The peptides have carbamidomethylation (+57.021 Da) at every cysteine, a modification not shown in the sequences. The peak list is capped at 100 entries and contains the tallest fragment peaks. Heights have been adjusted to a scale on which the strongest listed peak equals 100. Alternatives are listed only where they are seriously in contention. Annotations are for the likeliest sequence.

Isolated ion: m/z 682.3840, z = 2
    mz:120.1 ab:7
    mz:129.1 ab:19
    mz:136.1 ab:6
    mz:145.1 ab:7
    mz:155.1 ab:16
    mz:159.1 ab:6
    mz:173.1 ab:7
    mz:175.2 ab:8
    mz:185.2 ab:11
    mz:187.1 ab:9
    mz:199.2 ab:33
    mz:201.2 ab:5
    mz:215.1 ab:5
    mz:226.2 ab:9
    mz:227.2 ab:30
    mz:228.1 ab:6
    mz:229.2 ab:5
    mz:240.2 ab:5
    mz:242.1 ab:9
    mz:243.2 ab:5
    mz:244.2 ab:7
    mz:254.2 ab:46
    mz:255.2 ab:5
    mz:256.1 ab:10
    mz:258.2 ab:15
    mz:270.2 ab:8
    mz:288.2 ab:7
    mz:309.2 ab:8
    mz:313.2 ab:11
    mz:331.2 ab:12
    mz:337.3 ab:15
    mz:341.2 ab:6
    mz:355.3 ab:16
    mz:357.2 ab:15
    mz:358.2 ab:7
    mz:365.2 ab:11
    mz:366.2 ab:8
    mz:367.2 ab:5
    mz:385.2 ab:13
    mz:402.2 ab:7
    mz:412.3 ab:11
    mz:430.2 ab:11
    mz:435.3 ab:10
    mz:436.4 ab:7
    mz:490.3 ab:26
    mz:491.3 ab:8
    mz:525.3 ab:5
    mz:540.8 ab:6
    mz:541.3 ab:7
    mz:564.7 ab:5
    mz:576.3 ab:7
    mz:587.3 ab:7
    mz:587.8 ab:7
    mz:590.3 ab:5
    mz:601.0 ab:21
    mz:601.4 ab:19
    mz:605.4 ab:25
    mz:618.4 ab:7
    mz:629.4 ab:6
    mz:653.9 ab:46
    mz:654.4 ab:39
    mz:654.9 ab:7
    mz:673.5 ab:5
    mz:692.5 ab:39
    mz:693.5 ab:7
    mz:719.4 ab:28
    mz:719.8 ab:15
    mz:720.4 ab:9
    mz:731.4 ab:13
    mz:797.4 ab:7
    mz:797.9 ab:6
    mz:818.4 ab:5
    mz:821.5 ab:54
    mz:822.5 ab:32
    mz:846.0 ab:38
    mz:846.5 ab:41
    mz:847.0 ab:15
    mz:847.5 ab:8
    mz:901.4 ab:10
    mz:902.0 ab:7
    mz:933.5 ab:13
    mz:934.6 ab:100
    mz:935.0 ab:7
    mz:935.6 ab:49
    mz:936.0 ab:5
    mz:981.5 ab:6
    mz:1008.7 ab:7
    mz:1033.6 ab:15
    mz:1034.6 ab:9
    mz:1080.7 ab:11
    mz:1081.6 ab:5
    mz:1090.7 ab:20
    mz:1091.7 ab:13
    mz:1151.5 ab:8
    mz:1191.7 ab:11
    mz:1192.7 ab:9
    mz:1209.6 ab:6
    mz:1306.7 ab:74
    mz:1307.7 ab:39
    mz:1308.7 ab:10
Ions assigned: 120.1 -> immonium F; 145.1 -> a2; 155.1 -> b2-H2O; 173.1 -> b2; 175.2 -> y1; 256.1 -> b3-H2O; 270.2 -> y2-H2O; 288.2 -> y2; 313.2 -> b4-H2O; 331.2 -> b4; 412.3 -> b5-H2O; 430.2 -> b5; 435.3 -> y3; 525.3 -> b6-H2O; 605.4 -> y5; 654.4 -> b7-H2O; 673.5 -> p-H2O++; 692.5 -> y6; 693.5 -> y6 isotope; 731.4 -> a8; 821.5 -> y7; 822.5 -> y7 isotope; 934.6 -> y8; 1033.6 -> y9; 1034.6 -> y9 isotope; 1090.7 -> y10; 1091.7 -> y10 isotope; 1191.7 -> y11; 1192.7 -> y11 isotope
Potential peptides: {"ATTGVLESGIFLR": 0.99}
PTMs: none; Formula: C61H102N16O19; Precursor error: +2.0 ppm; Intensity explained: 35%; Backbone bonds with an ion: 10 of 12; Protein: Ribose 5-phosphate isomerase A (Nmar_0218, A9A2Y6); Protein positions: 195-207; Protein's organism: Nitrosopumilus maritimus

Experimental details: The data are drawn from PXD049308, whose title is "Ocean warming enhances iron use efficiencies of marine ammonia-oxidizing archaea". The sample was prepared from Nitrosopumilus maritimus SCM1. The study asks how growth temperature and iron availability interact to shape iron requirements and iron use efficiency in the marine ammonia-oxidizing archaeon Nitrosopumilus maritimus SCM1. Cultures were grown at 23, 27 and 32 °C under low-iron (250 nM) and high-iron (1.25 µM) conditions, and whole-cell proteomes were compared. Experimental condition: strain: SCM1; material: whole cells; medium: trace metal clean medium with 1 mM ammonia. Peptides were produced with trypsin as the protease. The experiment used Orbitrap Fusion as its mass spectrometer. Fragment tolerance: 0.5 m/z.